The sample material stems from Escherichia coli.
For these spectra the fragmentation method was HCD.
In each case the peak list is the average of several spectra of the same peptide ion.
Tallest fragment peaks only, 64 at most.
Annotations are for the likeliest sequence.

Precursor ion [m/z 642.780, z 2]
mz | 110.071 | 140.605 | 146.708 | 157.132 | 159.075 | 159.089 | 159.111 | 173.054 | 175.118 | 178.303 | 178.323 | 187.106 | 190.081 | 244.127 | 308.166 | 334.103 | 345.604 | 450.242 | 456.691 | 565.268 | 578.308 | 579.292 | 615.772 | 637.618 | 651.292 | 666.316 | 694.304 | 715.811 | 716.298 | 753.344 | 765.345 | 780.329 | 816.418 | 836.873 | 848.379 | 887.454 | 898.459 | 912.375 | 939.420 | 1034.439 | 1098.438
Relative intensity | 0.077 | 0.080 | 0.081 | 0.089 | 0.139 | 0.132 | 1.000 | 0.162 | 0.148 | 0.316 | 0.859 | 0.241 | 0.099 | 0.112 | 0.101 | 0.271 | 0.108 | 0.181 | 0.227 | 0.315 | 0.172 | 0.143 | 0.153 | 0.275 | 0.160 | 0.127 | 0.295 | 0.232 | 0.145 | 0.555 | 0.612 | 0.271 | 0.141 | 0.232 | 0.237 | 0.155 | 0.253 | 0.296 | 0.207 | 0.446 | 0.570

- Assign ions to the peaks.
  175.118 (y1 +R), 450.242 (y3 +QF), 565.268 (y4 +N(deam)), 694.304 (y5 +E), 765.345 (y6 +A), 912.375 (y7 +M(ox)), 456.691 (y7++), 1098.438 (y9 +GE), 187.106 (b2 +SV), 244.127 (b3 +G), 848.379 (y7-CH4SO), 1034.439 (y9-CH4SO), 159.111 (a2), 334.103 (int(GEM(ox)))

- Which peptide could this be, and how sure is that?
  SVGEM(ox)AEN(deam)QFR
Match confidence: very strong, 99%

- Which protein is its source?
  DNA-directed RNA polymerase subunit beta (rpoB, P0A8V2), residues 455 to 465.

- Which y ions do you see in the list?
  y1, y3, y4, y5, y6, y7 and y9.

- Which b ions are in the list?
  b2 and b3.

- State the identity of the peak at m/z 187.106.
  That peak, m/z 187.106, is b2: the first 2 residues (SV), charge 1+.